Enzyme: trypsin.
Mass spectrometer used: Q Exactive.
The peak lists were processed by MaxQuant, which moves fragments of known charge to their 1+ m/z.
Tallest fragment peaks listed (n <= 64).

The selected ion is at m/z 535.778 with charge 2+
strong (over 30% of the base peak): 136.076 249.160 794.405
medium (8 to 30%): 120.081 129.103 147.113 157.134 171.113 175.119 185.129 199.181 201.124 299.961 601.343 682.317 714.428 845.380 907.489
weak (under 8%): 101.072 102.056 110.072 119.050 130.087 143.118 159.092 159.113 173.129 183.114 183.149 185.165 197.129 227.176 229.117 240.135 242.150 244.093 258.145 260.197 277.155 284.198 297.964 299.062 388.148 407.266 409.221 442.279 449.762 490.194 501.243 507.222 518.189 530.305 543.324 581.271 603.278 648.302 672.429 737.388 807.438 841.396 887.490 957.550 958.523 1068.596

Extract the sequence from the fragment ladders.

The precursor ion (m/z 535.778, charge 2+) has a neutral mass of 1069.541 Da.

y ions in order from the C-terminus, measured from water plus a proton (19.018):
y1 147.113: +128.095 = K
y2 260.197: +113.084 = L/I
y3 407.266: +147.069 = F
y ion 737.388: +330.122 = a gap, left open
y ion 794.405: +57.017 = G
y ion 907.489: +113.084 = L/I
MH+ - last y ion: 163.06 = Y

Putting the steps together: YLG[330.122]FLK. This is not a full sequence. Read L as L or I.

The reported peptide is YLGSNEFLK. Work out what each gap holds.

330.122 = SNE (calculated 330.118)
Its calculated mass is 1069.544 Da, and the precursor gives 1069.541.

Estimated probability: 99%
Fragment matches: 102.056 [E immonium] | 120.081 [F immonium] | 129.103 [y1-H2O] | 130.087 [y1-NH3] | 136.076 [Y immonium] | 143.118 [int(LG-CO)] | 147.113 [y1] | 171.113 [int(LG)] | 240.135 [int(LGS-H2O)] | 244.093 [int(NE)] | 249.160 [a2] | 258.145 [int(LGS)] | 260.197 [y2] | 277.155 [b2] | 388.148 [int(GSNE)] | 407.266 [y3] | 737.388 [y6] | 794.405 [y7] | 907.489 [y8]